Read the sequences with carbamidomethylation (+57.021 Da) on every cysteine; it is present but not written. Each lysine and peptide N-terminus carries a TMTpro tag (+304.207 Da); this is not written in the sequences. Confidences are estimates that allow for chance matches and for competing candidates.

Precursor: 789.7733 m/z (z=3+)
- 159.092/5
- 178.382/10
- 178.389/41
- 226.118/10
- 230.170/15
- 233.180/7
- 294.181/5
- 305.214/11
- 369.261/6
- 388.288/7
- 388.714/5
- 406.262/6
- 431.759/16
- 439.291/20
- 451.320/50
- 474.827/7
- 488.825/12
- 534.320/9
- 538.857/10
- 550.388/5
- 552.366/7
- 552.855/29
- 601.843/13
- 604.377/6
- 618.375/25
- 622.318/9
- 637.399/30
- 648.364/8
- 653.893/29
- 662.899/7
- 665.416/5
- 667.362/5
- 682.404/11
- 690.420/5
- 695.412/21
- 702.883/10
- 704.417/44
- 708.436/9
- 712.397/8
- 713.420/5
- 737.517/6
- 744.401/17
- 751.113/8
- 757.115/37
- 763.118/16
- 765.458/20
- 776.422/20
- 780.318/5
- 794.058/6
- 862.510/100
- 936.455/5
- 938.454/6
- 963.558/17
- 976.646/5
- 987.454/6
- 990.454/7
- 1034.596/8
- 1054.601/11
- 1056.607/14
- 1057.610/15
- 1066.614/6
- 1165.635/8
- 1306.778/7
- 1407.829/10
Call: KAS[Phospho]VQMATPGAWK
How sure: 99%
Modifications: phosphorylation on S3; Chemical formula: C85[13C]21H175N20[15N]6O29PS; Precursor mass error: -1.0 ppm; Share of listed intensity explained: 66%; From protein: Supervillin (Svil, Q8K4L3); Order not fixed by the main ion series: A2-Q5
Peak labels:
ion	m/z
y1	451.32
y2	637.40
y3	708.44
y4	765.46
y5	862.51
y5(2+)	431.76
y6	963.56
y7	1034.60
y8	1165.64
b1	737.52
b1(2+)	369.26
b5(2+)	601.84
b6(2+)	667.36
b7(2+)	702.88
y3-H2O	690.42
b3-H3PO4(2+)	439.29
b4-H3PO4	976.65
b4-H2O	1056.61
b4-H3PO4(2+)	488.83
b5-H3PO4(2+)	552.86
b6-H3PO4(2+)	618.38
b7-H3PO4	1306.78
b7-H3PO4(2+)	653.89
b8-H3PO4	1407.83
b8-H3PO4(2+)	704.42
b8-H2O(2+)	744.40
precursor-H3PO4(3+)	757.12
internal PGA	226.12
immonium W	159.09
whole tag	305.21
b4-H2O iso1	1057.61

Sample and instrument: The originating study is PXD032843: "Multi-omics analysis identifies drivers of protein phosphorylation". organism=Mus musculus. Conditions of this sample: strain: Collaborative Cross strains (mixed in multiplex); material: kidney; treatment: fasted 6 hours; extract: Fe-NTA phosphopeptide enrichment; multiplexed samples: male and female mice of 58 Collaborative Cross strains plus pooled reference. For digestion, trypsin was used. Fragmentation technique: HCD.